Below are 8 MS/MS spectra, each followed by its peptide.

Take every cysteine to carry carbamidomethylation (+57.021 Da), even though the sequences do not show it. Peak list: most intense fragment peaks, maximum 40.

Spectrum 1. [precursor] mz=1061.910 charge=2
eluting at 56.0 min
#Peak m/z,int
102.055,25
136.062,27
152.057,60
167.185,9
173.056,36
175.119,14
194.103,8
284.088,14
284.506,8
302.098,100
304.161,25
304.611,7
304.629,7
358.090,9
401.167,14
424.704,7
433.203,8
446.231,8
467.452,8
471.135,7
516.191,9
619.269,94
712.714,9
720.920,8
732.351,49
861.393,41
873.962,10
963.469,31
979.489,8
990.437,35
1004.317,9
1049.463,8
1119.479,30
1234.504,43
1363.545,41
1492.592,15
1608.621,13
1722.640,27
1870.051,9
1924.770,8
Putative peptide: DGEVDDEEDEEELGEEER (99%)
Measured neutral mass: 2121.805 Da
What each peak is:
m/z 175.12: y1
m/z 304.16: y2
m/z 433.20: y3
m/z 619.27: y5
m/z 732.35: y6
m/z 861.39: y7
m/z 990.44: y8
m/z 1119.48: y9
m/z 1234.50: y10
m/z 1363.55: y11
m/z 1492.59: y12
m/z 1722.64: y14
m/z 173.06: b2
m/z 302.10: b3
m/z 401.17: b4
m/z 516.19: b5
m/z 284.09: b3-H2O
m/z 102.06: imm E

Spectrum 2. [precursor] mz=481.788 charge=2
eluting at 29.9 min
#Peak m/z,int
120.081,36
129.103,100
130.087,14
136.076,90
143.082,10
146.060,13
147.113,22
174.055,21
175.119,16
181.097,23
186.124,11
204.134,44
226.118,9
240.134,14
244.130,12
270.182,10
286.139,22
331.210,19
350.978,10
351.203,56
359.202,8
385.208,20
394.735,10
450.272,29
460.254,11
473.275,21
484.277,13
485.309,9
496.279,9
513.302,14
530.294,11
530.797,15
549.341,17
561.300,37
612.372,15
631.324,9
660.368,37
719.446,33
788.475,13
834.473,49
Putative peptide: KDGLVVFGK (99%)
Measured neutral mass: 961.561 Da
What each peak is:
m/z 147.11: y1
m/z 204.13: y2
m/z 351.20: y3
m/z 450.27: y4
m/z 549.34: y5
m/z 719.45: y7
m/z 834.47: y8
m/z 244.13: b2
m/z 513.30: b5
m/z 612.37: b6
m/z 129.10: y1-H2O
m/z 130.09: y1-NH3
m/z 186.12: y2-H2O
m/z 226.12: b2-H2O
m/z 496.28: b5-NH3
m/z 485.31: a5
m/z 473.28: precursor-NH3++
m/z 270.18: internal GLV
m/z 286.14: internal DGL
m/z 385.21: internal DGLV
m/z 120.08: imm F

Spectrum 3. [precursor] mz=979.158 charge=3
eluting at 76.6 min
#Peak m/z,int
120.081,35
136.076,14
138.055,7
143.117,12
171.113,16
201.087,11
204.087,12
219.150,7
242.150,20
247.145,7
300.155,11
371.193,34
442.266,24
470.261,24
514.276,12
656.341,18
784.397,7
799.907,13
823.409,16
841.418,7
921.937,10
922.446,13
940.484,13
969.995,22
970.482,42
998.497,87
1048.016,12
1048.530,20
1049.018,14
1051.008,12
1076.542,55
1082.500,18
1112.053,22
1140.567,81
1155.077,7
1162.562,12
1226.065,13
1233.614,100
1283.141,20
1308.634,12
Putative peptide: GLAEVWGAGVGPGWRPLQSTELCPGGGAR (90%)
Measured neutral mass: 2934.452 Da
What each peak is:
m/z 514.28: y6
m/z 799.91: y15++
m/z 970.00: y18++
m/z 998.50: y19++
m/z 1048.02: y20++
m/z 1076.54: y21++
m/z 1112.05: y22++
m/z 1140.57: y23++
m/z 1233.61: y24++
m/z 1283.14: y25++
m/z 171.11: b2
m/z 242.15: b3
m/z 371.19: b4
m/z 470.26: b5
m/z 656.34: b6
m/z 784.40: b8
m/z 841.42: b9
m/z 940.48: b10
m/z 823.41: b9-H2O
m/z 1308.63: b26-NH3++
m/z 143.12: a2
m/z 442.27: a5
m/z 201.09: internal AE
m/z 300.16: internal AEV

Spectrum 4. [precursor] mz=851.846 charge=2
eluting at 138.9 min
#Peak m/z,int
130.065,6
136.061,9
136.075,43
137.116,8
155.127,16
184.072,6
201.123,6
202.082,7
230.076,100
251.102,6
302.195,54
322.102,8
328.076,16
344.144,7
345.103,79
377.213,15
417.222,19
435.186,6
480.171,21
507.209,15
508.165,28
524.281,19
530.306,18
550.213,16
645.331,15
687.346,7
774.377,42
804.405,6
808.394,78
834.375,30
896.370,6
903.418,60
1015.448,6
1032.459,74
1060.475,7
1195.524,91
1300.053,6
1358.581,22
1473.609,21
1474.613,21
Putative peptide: NDDYYEESYFTTR (99%)
Measured neutral mass: 1701.677 Da
What each peak is:
m/z 377.21: y3
m/z 524.28: y4
m/z 687.35: y5
m/z 774.38: y6
m/z 903.42: y7
m/z 1032.46: y8
m/z 1195.52: y9
m/z 1358.58: y10
m/z 1473.61: y11
m/z 230.08: b2
m/z 345.10: b3
m/z 508.17: b4
m/z 328.08: b3-NH3
m/z 202.08: a2
m/z 480.17: a4
m/z 251.10: internal SY
m/z 136.08: imm Y
m/z 1474.61: y11 isotope

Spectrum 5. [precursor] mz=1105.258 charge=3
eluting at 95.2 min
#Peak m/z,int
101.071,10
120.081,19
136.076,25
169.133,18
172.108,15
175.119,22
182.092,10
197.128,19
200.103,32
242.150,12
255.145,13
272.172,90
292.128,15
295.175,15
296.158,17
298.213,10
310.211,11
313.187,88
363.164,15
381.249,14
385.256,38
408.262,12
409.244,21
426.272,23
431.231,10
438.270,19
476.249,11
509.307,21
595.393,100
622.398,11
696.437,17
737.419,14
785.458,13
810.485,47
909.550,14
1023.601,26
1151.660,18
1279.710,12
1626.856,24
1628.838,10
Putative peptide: QALIYPVLQALDFNTPSYQQNVNTPILPR (99%)
Measured neutral mass: 3312.752 Da
What each peak is:
m/z 175.12: y1
m/z 272.17: y2
m/z 385.26: y3
m/z 595.39: y5
m/z 696.44: y6
m/z 810.49: y7
m/z 909.55: y8
m/z 1023.60: y9
m/z 1151.66: y10
m/z 1279.71: y11
m/z 1626.86: y14
m/z 200.10: b2
m/z 313.19: b3
m/z 426.27: b4
m/z 785.46: b7
m/z 255.15: y2-NH3
m/z 182.09: b2-H2O
m/z 295.18: b3-H2O
m/z 296.16: b3-NH3
m/z 408.26: b4-H2O
m/z 409.24: b4-NH3
m/z 101.07: a1
m/z 172.11: a2
m/z 169.13: internal PV-CO
m/z 197.13: internal PV
m/z 242.15: internal LQ
m/z 292.13: internal YQ
m/z 298.21: internal ALI
m/z 310.21: internal PVL
m/z 363.16: internal FNT
m/z 438.27: internal PVLQ
m/z 509.31: internal PVLQA
m/z 120.08: imm F
m/z 136.08: imm Y

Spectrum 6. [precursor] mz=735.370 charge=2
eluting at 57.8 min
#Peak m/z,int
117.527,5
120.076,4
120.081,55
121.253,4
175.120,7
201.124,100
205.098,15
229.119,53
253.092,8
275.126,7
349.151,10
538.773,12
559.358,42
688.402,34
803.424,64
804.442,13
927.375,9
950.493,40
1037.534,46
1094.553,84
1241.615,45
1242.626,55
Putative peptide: N(deam)IFGSFDESLLAR (99%)
Measured neutral mass: 1468.725 Da
What each peak is:
m/z 175.12: y1
m/z 559.36: y5
m/z 688.40: y6
m/z 803.42: y7
m/z 950.49: y8
m/z 1037.53: y9
m/z 1094.55: y10
m/z 1241.62: y11
m/z 229.12: b2
m/z 538.77: y10-H2O++
m/z 201.12: a2
m/z 205.10: internal FG
m/z 120.08: imm F
m/z 1242.63: y11 isotope

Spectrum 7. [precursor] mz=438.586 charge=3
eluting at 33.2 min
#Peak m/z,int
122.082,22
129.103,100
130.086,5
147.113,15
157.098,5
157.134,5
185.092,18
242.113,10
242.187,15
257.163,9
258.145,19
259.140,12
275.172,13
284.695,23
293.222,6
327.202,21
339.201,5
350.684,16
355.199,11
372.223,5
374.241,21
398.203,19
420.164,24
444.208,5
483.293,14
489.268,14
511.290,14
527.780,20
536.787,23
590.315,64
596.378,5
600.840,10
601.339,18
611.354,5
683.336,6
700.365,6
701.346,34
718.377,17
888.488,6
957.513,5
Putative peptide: IKPSGLQTDVQK (99%)
Measured neutral mass: 1312.736 Da
What each peak is:
m/z 147.11: y1
m/z 275.17: y2
m/z 374.24: y3
m/z 489.27: y4
m/z 590.32: y5
m/z 718.38: y6
m/z 888.49: y8
m/z 536.79: y10++
m/z 600.84: y11++
m/z 242.19: b2
m/z 483.29: b5
m/z 596.38: b6
m/z 129.10: y1-H2O
m/z 130.09: y1-NH3
m/z 257.16: y2-H2O
m/z 258.15: y2-NH3
m/z 700.37: y6-H2O
m/z 701.35: y6-NH3
m/z 350.68: y6-H2O++
m/z 957.51: y9-H2O
m/z 527.78: y10-H2O++
m/z 511.29: b10-H2O++
m/z 157.10: internal PS-CO
m/z 185.09: internal PS
m/z 242.11: internal PSG
m/z 355.20: internal PSGL
m/z 444.21: internal QTDV

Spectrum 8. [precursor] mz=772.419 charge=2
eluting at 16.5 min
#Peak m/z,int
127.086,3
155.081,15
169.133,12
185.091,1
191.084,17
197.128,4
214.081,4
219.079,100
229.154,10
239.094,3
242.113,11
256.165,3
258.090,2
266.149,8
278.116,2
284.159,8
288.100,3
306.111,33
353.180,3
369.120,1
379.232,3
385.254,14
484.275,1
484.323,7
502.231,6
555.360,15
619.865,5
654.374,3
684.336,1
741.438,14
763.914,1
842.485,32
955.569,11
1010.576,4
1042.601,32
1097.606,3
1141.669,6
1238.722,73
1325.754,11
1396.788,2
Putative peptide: M(ox)ASPVSITWAVRPL (99%)
Measured neutral mass: 1542.823 Da
What each peak is:
m/z 229.15: y2
m/z 385.25: y3
m/z 484.32: y4
m/z 555.36: y5
m/z 741.44: y6
m/z 842.49: y7
m/z 955.57: y8
m/z 1042.60: y9
m/z 1141.67: y10
m/z 1238.72: y11
m/z 619.87: y11++
m/z 1325.75: y12
m/z 1396.79: y13
m/z 219.08: b2
m/z 306.11: b3
m/z 502.23: b5
m/z 654.37: y12-H2O++
m/z 155.08: b2-CH4SO
m/z 242.11: b3-CH4SO
m/z 288.10: b3-H2O
m/z 684.34: b7-H2O
m/z 191.08: a2
m/z 278.12: a3
m/z 169.13: internal PV-CO
m/z 185.09: internal SP
m/z 197.13: internal PV
m/z 266.15: internal SPV-H2O
m/z 284.16: internal SPV

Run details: Sample origin: Homo sapiens. Fragmentation technique: HCD.